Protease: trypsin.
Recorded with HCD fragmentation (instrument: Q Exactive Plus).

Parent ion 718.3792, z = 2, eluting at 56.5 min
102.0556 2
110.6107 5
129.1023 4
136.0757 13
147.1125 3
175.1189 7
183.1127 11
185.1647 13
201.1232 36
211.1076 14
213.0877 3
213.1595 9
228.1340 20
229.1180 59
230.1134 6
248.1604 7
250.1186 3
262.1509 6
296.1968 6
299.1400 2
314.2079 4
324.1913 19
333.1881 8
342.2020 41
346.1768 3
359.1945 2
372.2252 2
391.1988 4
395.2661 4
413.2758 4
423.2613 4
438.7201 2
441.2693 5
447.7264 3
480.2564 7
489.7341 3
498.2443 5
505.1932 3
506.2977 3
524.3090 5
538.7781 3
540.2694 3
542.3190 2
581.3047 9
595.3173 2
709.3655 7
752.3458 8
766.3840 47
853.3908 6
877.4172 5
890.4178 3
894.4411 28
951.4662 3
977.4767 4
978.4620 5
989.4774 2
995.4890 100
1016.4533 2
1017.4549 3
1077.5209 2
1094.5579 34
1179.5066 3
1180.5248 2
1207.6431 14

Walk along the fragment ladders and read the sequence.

With m/z 718.3792 and charge 2+, the precursor has a neutral mass of 1434.744 Da.

The y ions, taken from the C-terminus, build up from water plus a proton (19.018):
y1 175.1189: +156.1011 = R
y2 262.1509: +87.0320 = S
y3 333.1881: +71.0372 = A
y4 480.2564: +147.0683 = F
y5 581.3047: +101.0483 = T
y6 709.3655: +128.0608 = Q
y7 766.3840: +57.0185 = G
y8 894.4411: +128.0571 = Q
y9 995.4890: +101.0479 = T
y10 1094.5579: +99.0689 = V
y11 1207.6431: +113.0852 = L/I
Subtract the last y ion from the whole peptide (MH+): 228.11 = possibly D + L/I, or E + V, or M + P

Beginning at a proton (1.007), read the b ions from the N-terminus:
b2 229.1180: +228.1107 = possibly D + L/I, or E + V, or M + P
b3 342.2020: +113.0840 = L/I
b4 441.2693: +99.0673 = V
b5 542.3190: +101.0497 = T

What the steps support is [228.1107 Da]LVTQGQTFASR; they leave the rest open. Mass does not tell L from I, so L stands for either.

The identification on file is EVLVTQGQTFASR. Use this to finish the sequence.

- EV: calculated 228.111, observed 228.1107
Calculated mass 1434.747 Da; observed 1434.744 Da.

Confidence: very high
Matched peaks: 102.0556 -> a_1; 175.1189 -> y_1; 185.1647 -> int(VL-CO); 201.1232 -> a_2; 211.1076 -> b_2-H2O; 213.1595 -> int(VL); 229.1180 -> b_2; 230.1134 -> int(TQ); 262.1509 -> y_2; 314.2079 -> a_3; 324.1913 -> b_3-H2O; 333.1881 -> y_3; 342.2020 -> b_3; 346.1768 -> y_6-H2O++; 413.2758 -> a_4; 423.2613 -> b_4-H2O; 438.7201 -> y_8-H2O++; 441.2693 -> b_4; 447.7264 -> y_8++; 480.2564 -> y_4; 489.7341 -> y_9-NH3++; 498.2443 -> y_9++; 524.3090 -> b_5-H2O; 538.7781 -> y_10-H2O++; 542.3190 -> b_5; 581.3047 -> y_5; 595.3173 -> y_11-H2O++; 709.3655 -> y_6; 766.3840 -> y_7; 877.4172 -> y_8-NH3; 894.4411 -> y_8; 977.4767 -> y_9-H2O; 978.4620 -> y_9-NH3; 995.4890 -> y_9; 1094.5579 -> y_10; 1207.6431 -> y_11